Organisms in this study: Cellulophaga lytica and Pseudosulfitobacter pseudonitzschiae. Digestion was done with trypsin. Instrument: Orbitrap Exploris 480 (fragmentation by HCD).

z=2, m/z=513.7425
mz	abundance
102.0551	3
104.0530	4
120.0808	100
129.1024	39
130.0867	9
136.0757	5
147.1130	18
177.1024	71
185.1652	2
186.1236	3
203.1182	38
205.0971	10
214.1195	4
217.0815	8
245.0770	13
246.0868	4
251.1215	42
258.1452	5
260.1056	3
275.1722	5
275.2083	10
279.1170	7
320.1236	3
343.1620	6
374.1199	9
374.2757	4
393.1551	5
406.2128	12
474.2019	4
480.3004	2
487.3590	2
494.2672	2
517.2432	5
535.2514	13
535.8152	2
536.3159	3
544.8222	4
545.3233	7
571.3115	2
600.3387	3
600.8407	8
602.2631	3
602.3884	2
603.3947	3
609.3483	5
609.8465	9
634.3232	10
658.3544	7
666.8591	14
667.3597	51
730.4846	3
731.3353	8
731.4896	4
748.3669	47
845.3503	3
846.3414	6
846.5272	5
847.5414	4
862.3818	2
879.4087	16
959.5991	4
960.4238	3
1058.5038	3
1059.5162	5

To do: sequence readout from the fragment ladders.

Precursor at m/z 513.7425 and 2+, hence neutral mass 1025.470 Da.

The y series goes from the C-terminus, and its starting value is water plus a proton (19.018):
y1 147.1130: +128.0952 = K
y2 275.1722: +128.0592 = Q
y3 406.2128: +131.0406 = M
y4 535.2514: +129.0386 = E
y5 634.3232: +99.0718 = V
y6 748.3669: +114.0437 = N
y7 879.4087: +131.0418 = M
Beyond the last y ion, up to the whole peptide (MH+): 147.07 = F

b-ion ladder, read starting at the N-terminus, from a single proton (1.007):
b2 279.1170: +278.1097 = a gap consistent with D + Y, or F + M
b3 393.1551: +114.0381 = N

This spectrum was matched to FMNVEMQK, which has a computed mass of 1025.467 Da.

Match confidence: 0.99
Marked peaks: 102.0551 E immonium; 104.0530 M immonium; 120.0808 F immonium; 129.1024 y1-H2O; 130.0867 y1-NH3; 147.1130 y1; 186.1236 internal NV-CO; 214.1195 internal NV; 251.1215 a2; 258.1452 y2-NH3; 260.1056 internal MQ; 275.1722 y2; 279.1170 b2; 343.1620 internal NVE; 393.1551 b3; 406.2128 y3; 474.2019 internal MNVE; 517.2432 y4-H2O; 535.2514 y4; 634.3232 y5; 731.3353 y6-NH3; 748.3669 y6; 862.3818 y7-NH3; 879.4087 y7